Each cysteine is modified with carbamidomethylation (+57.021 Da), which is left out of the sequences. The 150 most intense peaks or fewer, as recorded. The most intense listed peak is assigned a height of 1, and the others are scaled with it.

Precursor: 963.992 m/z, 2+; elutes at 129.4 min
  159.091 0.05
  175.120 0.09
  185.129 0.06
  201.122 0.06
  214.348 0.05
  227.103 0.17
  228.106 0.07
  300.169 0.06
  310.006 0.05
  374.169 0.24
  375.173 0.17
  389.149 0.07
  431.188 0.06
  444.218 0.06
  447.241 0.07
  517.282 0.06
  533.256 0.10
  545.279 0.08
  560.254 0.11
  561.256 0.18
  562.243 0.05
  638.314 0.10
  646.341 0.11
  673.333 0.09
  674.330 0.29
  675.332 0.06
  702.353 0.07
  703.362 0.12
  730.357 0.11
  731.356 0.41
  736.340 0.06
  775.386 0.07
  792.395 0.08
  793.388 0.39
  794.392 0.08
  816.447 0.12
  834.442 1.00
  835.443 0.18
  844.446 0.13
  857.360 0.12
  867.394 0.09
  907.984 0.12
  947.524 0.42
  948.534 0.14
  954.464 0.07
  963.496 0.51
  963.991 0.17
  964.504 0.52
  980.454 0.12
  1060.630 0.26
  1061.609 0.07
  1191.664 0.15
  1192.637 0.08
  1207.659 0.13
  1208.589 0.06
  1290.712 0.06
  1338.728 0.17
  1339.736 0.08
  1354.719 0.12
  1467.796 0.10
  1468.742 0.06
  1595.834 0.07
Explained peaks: 175.120 is y1, 638.314 is y6, 834.442 is y8, 947.524 is y9, 1060.630 is y10, 1191.664 is y11, 1338.728 is y12, 1467.796 is y13, 1595.834 is y14, 185.129 is b2, 736.340 is b6, 867.394 is b7, 980.454 is b8, 816.447 is y8-H2O, 963.991 is p++, 835.443 is y8 M+1, 948.534 is y9 M+1, 1339.736 is y12 M+1
Best hit: LAM(+15.99)QEFMILPVGASTFR
Confidence: 0.99
Other possibilities: none
Elemental formula: C87H139N21O24S2 | Monoisotopic mass: 1925.9743 Da | Bonds covered: 10 of 16 | Residues whose order the peaks leave open: L1-A2, P10-V11, G12-F16

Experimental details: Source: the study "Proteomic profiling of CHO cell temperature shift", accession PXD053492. The sample was prepared from Cricetulus griseus. Cells were lysed in RIPA buffer with sonication, then digested with trypsin by semi-automated SP3. Peptides were separated by nano C18 reversed-phase LC with a 150 min gradient and analysed by Orbitrap DDA (top 20 HCD) in positive mode. Experimental condition: strain: CHO-K1 (monoclonal antibody producing); material: cells; medium: SFM-II; treatment: temperature shift to 31 °C. Protein digestion was performed with trypsin. Fragmentation by HCD; spectra measured on Orbitrap Eclipse.